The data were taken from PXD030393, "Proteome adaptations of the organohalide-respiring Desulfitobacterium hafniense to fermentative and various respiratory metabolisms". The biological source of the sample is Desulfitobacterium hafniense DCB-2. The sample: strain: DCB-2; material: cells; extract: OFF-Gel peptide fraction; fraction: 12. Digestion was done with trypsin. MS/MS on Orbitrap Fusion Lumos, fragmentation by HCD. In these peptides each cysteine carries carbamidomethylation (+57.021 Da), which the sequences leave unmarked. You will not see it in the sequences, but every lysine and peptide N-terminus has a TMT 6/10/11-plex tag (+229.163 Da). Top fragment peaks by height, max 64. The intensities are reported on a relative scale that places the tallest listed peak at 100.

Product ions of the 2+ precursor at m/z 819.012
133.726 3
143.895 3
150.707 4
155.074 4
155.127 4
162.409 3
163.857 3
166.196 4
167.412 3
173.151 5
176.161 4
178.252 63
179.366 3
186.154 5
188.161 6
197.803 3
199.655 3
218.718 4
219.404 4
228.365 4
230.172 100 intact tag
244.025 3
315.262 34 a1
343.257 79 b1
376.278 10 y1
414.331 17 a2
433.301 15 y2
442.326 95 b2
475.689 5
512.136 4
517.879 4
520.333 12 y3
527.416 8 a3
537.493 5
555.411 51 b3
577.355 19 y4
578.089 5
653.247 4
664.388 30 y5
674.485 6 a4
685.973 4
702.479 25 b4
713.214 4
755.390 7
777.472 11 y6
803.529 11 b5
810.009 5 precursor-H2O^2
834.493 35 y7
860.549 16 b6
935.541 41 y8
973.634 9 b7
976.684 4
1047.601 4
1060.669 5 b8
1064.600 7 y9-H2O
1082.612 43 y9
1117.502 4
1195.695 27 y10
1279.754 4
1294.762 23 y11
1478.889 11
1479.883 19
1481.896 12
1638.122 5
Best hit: LVIFTGLSGSGK
Confidence in the match: very high
Calculated mass: 1635.9965 Da | Intensity explained: 75% | Species: Desulfitobacterium hafniense | Stretches of unproven order: none